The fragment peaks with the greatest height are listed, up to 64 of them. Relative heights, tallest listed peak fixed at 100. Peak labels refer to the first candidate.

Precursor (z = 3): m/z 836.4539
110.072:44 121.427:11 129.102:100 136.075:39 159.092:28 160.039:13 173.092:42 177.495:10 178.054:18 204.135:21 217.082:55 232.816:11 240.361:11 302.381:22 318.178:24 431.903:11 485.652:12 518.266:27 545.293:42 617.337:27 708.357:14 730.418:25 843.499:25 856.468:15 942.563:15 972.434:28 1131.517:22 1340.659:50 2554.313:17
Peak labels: 518.266 [y5], 617.337 [y6], 730.418 [y7], 843.499 [y8], 942.563 [y9], 173.092 [b2], 110.072 [immonium H]
Rank 1: TALKDAGLDVSDIHEVILVGGQTR (confidence 90%)
PTMs: none; Share of listed intensity explained: 26%; Bonds covered: 6 of 23; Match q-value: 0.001; Precursor neutral mass: 2506.340 Da; Order not fixed by the main ion series: T1-A2, L3-E15, G20-R24

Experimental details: The peptides result from digestion with trypsin. MS instrument: Orbitrap Fusion. Where isotope peaks gave a fragment's charge, it was converted to its singly charged m/z.